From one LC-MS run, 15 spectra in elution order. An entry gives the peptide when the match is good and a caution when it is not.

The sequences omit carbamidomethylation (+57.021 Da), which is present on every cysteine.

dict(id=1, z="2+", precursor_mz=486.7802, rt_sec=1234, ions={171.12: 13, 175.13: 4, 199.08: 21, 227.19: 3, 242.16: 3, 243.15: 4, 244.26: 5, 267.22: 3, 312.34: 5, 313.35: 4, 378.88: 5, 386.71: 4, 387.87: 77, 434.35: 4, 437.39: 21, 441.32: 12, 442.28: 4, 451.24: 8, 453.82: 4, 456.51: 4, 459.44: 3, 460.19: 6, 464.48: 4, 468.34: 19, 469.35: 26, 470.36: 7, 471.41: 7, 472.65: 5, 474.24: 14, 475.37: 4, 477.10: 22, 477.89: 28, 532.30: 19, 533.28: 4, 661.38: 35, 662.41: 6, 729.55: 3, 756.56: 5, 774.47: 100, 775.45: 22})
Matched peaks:
171.12 a2
199.08 b2
227.19 y2-NH3
244.26 y2
312.34 b3
387.87 y6^2
437.39 y7^2
441.32 b4
442.28 b4 isotope
477.89 parent-H2O^2
532.30 y4
533.28 y4 isotope
661.38 y5
662.41 y5 isotope
729.55 b6
774.47 y6
775.45 y6 isotope
Assignment: VVIECKPK
Conf.: 0.99
Alternatives: none
Modifications: only the fixed ones; Precursor error: -1.6 ppm; Bonds covered: 5 of 7; Termini: one end was not made by the enzyme; Stretches of unproven order: C5-K6, P7-K8

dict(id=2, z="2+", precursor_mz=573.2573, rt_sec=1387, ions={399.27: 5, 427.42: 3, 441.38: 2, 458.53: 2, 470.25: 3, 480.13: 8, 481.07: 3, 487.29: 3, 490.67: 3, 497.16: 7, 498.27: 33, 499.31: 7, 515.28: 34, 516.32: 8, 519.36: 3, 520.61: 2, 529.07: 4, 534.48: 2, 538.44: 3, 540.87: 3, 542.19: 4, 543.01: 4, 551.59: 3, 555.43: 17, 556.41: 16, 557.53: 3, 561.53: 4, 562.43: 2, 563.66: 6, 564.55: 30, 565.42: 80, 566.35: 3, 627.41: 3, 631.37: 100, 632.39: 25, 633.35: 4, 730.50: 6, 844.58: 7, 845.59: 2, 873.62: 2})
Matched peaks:
399.27 b4-NH3
498.27 b5-NH3
499.31 b5-NH3 isotope
515.28 b5
516.32 b5 isotope
534.48 y4
564.55 parent-H2O^2
631.37 y5
632.39 y5 isotope
730.50 y6
844.58 y7
845.59 y7 isotope
Assignment: N(deam)GENVPETER
Conf.: 0.90
Alternatives: none
Modifications: deamidation on N1; Precursor error: +0.3 ppm; Bonds covered: 4 of 9; Stretches of unproven order: N1-E3, E7-R10

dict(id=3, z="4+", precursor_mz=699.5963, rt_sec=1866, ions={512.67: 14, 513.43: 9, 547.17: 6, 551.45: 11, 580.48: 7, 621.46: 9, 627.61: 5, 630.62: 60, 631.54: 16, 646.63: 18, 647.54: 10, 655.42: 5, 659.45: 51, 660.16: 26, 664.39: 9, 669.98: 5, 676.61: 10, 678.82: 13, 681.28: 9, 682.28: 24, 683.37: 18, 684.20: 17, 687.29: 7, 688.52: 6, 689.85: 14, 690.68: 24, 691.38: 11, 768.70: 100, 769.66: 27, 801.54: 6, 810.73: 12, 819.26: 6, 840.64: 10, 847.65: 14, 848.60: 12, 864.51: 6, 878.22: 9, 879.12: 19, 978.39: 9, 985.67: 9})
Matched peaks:
551.45 b10^2
630.62 b12^2
678.82 b13^2
768.70 y14^2
819.26 y15^2
847.65 y16^2
978.39 y19^2
Assignment: KQHYVLAGGM(ox)GTPSEEEPSRPSPAPR selected as M+1
Conf.: 0.75
Alternatives: none

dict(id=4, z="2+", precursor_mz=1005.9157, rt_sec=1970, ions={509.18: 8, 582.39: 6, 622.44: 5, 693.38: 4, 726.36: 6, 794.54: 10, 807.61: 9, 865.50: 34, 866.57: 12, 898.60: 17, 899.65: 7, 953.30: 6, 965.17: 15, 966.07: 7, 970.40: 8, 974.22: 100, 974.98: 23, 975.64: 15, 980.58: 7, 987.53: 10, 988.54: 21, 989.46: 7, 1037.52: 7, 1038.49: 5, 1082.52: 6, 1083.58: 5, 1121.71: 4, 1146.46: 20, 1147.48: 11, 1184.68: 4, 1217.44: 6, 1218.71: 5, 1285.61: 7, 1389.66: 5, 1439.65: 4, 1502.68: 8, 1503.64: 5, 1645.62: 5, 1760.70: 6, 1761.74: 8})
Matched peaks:
509.18 y4
622.44 y5
693.38 y6
726.36 b6
794.54 y7
865.50 y8
866.57 y8 isotope
974.22 b8
980.58 y9
1037.52 y10
1038.49 y10 isotope
1146.46 b10
1147.48 b10 isotope
1184.68 y11
1217.44 b11
1285.61 y12
1389.66 b13
1502.68 b14
1503.64 b14 isotope
1760.70 y16
Assignment: HLDACETM(ox)GN(deam)ATAICSDK
Conf.: 0.99
Alternatives: none
Modifications: oxidation on M8 and deamidation on N10; Precursor error: +2.0 ppm; Bonds covered: 10 of 17; Stretches of unproven order: H1-L2, D3-E6, C15-K18

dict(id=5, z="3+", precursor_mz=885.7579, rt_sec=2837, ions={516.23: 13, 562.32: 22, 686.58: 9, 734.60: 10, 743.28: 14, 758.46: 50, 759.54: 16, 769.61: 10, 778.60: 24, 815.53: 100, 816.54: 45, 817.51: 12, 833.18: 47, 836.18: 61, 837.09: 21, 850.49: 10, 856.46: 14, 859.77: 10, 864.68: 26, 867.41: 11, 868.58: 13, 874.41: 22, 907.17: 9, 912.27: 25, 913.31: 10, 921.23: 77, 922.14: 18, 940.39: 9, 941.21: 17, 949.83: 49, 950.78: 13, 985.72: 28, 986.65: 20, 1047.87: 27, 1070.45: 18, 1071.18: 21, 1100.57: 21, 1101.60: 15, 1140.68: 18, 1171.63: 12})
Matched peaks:
516.23 b5
562.32 y5
686.58 b14^2
758.46 y7
759.54 y7 isotope
769.61 b16-H2O^2
778.60 b16^2
815.53 y8
816.54 y8 isotope
836.18 b17^2
864.68 b18^2
921.23 b19^2
949.83 b20^2
1047.87 b22^2
1070.45 y22^2
1100.57 y11
1101.60 y11 isotope
1140.68 b24^2
1171.63 y12
Assignment: SGLEEPGKDGDGQTLAN(deam)GLGPVGESNR
Conf.: 0.85
Alternatives: none
Modifications: deamidation on N17; Precursor error: +3.7 ppm; Bonds covered: 10 of 26; Stretches of unproven order: S1-E5, P6-T14, P21-V22, G23-E24, S25-R27

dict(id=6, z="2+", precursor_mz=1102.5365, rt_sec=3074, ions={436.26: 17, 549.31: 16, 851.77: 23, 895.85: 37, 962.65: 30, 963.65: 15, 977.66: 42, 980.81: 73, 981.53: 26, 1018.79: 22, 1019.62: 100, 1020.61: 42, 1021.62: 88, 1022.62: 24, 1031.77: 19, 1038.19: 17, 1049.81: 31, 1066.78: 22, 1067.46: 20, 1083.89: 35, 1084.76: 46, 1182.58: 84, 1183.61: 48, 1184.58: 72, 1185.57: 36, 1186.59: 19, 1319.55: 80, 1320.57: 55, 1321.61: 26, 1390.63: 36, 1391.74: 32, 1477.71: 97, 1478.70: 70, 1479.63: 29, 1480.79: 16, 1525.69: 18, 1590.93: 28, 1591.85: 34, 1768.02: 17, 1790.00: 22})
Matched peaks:
436.26 y3
549.31 y4
895.85 y16^2
962.65 y8
963.65 y8 isotope
980.81 y18^2
1019.62 y9
1020.61 y9 isotope
1021.62 b11
1022.62 b11 isotope
1038.19 y19^2
1182.58 y10
1183.61 y10 isotope
1184.58 b12
1185.57 b12 isotope
1319.55 y11
1320.57 y11 isotope
1390.63 y12
1391.74 y12 isotope
1477.71 y13
1478.70 y13 isotope
1525.69 b16
1590.93 y14
1591.85 y14 isotope
1768.02 b18
1790.00 y16
Assignment: GADAVAQISAHYGGVQEICTR selected as M+1
Conf.: 0.99
Alternatives: none
Modifications: only the fixed ones; Bonds covered: 13 of 20; Stretches of unproven order: G1-A2, A4-V5, A6-Q7, G14-Q16, C19-R21

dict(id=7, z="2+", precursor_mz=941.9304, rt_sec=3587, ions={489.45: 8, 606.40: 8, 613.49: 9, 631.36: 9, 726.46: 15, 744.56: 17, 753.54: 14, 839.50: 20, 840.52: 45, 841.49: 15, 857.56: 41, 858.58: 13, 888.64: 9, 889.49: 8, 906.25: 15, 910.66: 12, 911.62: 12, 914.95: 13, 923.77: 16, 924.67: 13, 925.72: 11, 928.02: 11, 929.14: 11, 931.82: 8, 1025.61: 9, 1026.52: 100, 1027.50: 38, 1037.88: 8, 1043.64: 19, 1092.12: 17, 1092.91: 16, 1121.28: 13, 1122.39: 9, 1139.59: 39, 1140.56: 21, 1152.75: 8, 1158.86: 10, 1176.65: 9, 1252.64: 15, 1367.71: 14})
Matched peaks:
606.40 y5
613.49 b6-H2O
631.36 b6
726.46 b7-H2O
744.56 b7
753.54 y6
839.50 b8-H2O
840.52 y7
841.49 y7 isotope
857.56 b8
858.58 b8 isotope
911.62 y8
1025.61 b10-H2O
1026.52 y9
1027.50 y9 isotope
1043.64 b10
1139.59 y10
1140.56 y10 isotope
1252.64 y11
1367.71 y12
Assignment: SAEDLDLLN(deam)ASFQDESK
Conf.: 0.98
Alternatives: none
Modifications: deamidation on N9; Precursor error: -0.9 ppm; Bonds covered: 8 of 16; Stretches of unproven order: S1-L5, Q13-K17

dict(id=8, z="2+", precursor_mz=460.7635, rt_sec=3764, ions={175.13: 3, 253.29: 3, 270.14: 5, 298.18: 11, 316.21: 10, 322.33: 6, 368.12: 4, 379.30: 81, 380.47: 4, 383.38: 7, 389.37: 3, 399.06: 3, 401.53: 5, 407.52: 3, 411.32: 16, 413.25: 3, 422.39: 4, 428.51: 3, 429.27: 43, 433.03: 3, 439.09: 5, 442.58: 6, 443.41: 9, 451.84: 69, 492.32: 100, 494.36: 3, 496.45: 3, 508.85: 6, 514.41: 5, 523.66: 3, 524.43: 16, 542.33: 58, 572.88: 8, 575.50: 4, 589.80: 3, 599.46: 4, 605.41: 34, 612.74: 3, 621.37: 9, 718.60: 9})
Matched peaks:
298.18 b3-H2O
316.21 b3
322.33 y2
379.30 y3
380.47 y3 isotope
411.32 b4-H2O
429.27 b4
451.84 parent-H2O^2
492.32 y4
514.41 a5
524.43 b5-H2O
542.33 b5
599.46 b6
605.41 y5
718.60 y6
Assignment: N(deam)SLILGFR
Conf.: 0.99
Alternatives: none
Modifications: deamidation on N1; Precursor error: -0.3 ppm; Bonds covered: 5 of 7; Stretches of unproven order: N1-S2, F7-R8

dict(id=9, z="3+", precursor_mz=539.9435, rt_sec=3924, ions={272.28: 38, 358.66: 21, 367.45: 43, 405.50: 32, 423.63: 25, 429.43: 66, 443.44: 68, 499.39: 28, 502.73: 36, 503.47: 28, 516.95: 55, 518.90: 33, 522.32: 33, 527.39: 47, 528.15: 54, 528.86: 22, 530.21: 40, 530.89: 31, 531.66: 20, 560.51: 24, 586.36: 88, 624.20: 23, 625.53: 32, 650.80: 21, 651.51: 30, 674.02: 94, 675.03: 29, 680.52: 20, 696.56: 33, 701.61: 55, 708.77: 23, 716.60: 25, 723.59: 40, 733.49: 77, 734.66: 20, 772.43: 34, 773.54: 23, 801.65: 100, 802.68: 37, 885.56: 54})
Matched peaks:
272.28 y2
443.44 b8^2
499.39 y4
516.95 b9^2
560.51 b10^2
586.36 y5
674.02 b12^2
733.49 y6
734.66 y6 isotope
772.43 b7
885.56 b8
Assignment: MHAIN(deam)GFLFSNLPR
Conf.: 0.85
Alternatives: none
Modifications: deamidation on N5; Precursor error: -2.9 ppm; Bonds covered: 5 of 13; Stretches of unproven order: M1-F7, N11-L12, P13-R14

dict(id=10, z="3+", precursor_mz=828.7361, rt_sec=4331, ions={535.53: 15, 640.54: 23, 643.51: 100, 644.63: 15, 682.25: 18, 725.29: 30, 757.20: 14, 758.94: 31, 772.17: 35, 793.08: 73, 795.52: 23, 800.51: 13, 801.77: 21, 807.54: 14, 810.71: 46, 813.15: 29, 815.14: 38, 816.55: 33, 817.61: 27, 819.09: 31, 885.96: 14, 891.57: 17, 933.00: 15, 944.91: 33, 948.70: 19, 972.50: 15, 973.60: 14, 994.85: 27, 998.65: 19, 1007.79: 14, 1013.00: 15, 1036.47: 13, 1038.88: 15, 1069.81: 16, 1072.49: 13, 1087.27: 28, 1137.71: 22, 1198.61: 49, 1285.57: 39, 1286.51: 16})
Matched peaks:
535.53 b10^2
640.54 b6
643.51 y10^2
800.51 y13^2
972.50 b17^2
998.65 b9
1069.81 b10
1072.49 y18^2
1198.61 b11
1285.57 y10
1286.51 y10 isotope
Assignment: LLINADPFNAEPENLEYYTEK selected as M+1
Conf.: 0.85
Alternatives: none
Modifications: none; Bonds covered: 7 of 20; Stretches of unproven order: N4-D6, P7-F8, P12-Y17, Y18-K21

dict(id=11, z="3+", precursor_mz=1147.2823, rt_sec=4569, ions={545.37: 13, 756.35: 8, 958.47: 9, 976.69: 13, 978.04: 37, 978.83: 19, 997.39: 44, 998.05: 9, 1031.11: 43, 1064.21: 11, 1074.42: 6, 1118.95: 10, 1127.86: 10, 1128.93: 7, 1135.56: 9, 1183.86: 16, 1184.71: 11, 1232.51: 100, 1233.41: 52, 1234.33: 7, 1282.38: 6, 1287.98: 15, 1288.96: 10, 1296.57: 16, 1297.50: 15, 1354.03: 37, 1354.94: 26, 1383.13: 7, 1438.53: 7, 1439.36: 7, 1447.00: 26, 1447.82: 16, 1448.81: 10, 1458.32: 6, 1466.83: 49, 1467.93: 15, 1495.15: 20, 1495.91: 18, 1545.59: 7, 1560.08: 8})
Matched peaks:
756.35 y14^2
958.47 b10-H2O
997.39 y29^3
1031.11 y30^3
1064.21 y31^3
1135.56 y21^2
1232.51 y23^2
1287.98 y24-H2O^2
1296.57 y24^2
1354.03 y25^2
1466.83 y28^2
1495.15 y29^2
1545.59 y30^2
Assignment: YSVTGPGADQPPTGIFIINPISGQ(deam)LSVTKPLDR
Conf.: 0.40
Alternatives: YSVTGPGADQPPTGIFIIN(deam)PISGQLSVTKPLDR (prob. 0.30); YSVTGPGADQPPTGIFIINPISGQLSVTKPLDR selected as M+1 (prob. 0.10)

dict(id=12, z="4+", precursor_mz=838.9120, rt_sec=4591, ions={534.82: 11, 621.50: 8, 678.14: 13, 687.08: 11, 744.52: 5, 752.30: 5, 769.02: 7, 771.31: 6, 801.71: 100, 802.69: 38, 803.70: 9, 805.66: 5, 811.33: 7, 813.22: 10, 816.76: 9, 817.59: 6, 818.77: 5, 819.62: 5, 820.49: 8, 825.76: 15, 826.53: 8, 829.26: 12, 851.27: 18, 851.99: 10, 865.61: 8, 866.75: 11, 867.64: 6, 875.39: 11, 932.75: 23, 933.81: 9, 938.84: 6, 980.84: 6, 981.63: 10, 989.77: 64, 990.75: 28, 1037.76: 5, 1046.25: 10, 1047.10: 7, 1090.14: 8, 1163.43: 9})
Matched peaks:
687.08 b12^2
744.52 b13^2
752.30 b7
801.71 y13^2
825.76 b14^2
851.27 y14^2
865.61 b8
875.39 b15^2
932.75 y15^2
989.77 y16^2
1163.43 y19^2
Assignment: LHTALSELCFSIN(deam)YVPNM(ox)AVWEHTFTPR selected as M+2
Conf.: 0.55
Alternatives: LHTALSELCFSINYVPN(deam)M(ox)AVWEHTFTPR selected as M+2 (prob. 0.20); LHTALSELCFSINYVPNM(ox)AVWEHTFTPR selected as M+3 (prob. 0.15)

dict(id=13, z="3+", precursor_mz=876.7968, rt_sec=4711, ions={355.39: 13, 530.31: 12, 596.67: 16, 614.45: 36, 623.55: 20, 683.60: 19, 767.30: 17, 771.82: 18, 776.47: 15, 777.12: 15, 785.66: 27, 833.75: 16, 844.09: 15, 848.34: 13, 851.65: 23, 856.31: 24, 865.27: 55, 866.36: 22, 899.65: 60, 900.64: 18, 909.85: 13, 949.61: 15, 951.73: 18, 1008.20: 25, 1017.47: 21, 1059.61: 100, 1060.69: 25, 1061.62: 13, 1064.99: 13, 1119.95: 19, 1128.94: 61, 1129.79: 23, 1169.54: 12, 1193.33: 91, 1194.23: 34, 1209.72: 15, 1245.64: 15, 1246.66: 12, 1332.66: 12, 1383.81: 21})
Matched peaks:
530.31 y9^2
596.67 b6 or b12-H2O^2
614.45 y5
623.55 y10^2
683.60 b7
767.30 y13^2
776.47 b15-H2O^2
785.66 b15^2
844.09 y15-H2O^2
865.27 b16^2
899.65 y8
900.64 y8 isotope
909.85 y16^2
951.73 b18^2
1008.20 b19^2 or y18-H2O^2
1017.47 y18^2
1059.61 y9
1060.69 y9 isotope
1119.95 b21-H2O^2
1128.94 b21^2
1193.33 b22^2
1209.72 b12
1245.64 y10
1246.66 y10 isotope
1332.66 y11
1383.81 b14
Assignment: KAGLILSQLGDLSSWCN(deam)GLLQEPK
Conf.: 0.95
Alternatives: none
Modifications: deamidation on N17; Precursor error: +2.2 ppm; Bonds covered: 13 of 23; Stretches of unproven order: K1-L6, L9-D11, N17-G18, L20-Q21, P23-K24

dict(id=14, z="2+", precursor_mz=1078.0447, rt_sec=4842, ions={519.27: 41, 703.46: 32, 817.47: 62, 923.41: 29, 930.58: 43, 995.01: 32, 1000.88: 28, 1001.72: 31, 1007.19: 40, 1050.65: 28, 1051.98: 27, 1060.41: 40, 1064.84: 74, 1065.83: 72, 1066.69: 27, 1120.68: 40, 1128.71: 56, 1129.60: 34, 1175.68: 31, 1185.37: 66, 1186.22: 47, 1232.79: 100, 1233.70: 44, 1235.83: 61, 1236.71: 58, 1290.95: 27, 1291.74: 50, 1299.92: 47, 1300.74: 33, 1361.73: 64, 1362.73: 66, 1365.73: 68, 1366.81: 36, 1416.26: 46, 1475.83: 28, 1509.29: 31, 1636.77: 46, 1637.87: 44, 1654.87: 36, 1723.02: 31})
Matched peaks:
519.27 y5
703.46 y7
817.47 y8
923.41 b7
930.58 y9
1001.72 y10
1175.68 y12
1232.79 y13
1233.70 y13 isotope
1361.73 y14
1362.73 y14 isotope
1636.77 b15
1637.87 b15 isotope
1723.02 y17
Assignment: M(ox)WVTFLEGSSALNALSLN(deam)GK
Conf.: 0.85
Alternatives: none
Modifications: oxidation on M1 and deamidation on N18; Precursor error: +3.8 ppm; Bonds covered: 9 of 19; Stretches of unproven order: M1-V3, T4-L6, A14-L15, S16-K20

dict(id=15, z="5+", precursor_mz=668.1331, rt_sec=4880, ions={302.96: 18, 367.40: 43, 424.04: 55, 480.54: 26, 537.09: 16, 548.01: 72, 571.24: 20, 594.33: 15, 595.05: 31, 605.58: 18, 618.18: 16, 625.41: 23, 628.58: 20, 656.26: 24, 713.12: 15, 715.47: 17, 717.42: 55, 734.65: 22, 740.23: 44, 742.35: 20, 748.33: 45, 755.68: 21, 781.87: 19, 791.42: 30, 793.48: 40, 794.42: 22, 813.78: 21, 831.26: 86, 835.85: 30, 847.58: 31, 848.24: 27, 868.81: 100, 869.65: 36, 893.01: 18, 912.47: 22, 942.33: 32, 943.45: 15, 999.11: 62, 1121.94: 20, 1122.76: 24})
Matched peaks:
302.96 b5^2
367.40 b6^2
424.04 b7^2
480.54 b8^2
537.09 b9^2
548.01 y9^2
571.24 y14^3
594.33 b10^2
605.58 y10^2
625.41 y5
628.58 b15^3
717.42 y17^3
748.33 b18^3
755.68 y18^3 or b12^2
793.48 y19^3
813.78 b13^2
942.33 b15^2
1121.94 b18^2
Assignment: HLESHELLLDCYDKEIMDILNEHLLDK selected as M+1
Conf.: 0.95
Alternatives: none
Modifications: only the fixed ones; Bonds covered: 11 of 26; Stretches of unproven order: H1-H5, C11-D13, K14-E15, I16-M17, I19-E22, H23-K27

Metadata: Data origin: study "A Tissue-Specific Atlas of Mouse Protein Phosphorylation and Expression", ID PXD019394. In terms of species, the sample is from Mus musculus. Tissue protein extracts separated by SDS-PAGE (65 µg), gel slices digested in-gel with trypsin; phosphopeptides enriched by SCX fractionation and IMAC; LC-MS/MS on LTQ-Velos-Orbitrap. Sample details: run type: fraction series; material: brain; extract: whole proteome, in-gel tryptic digest; fraction: 4. Proteolysis: trypsin. MS2 fragmentation method: CID. Fragment tolerance: 0.5 m/z.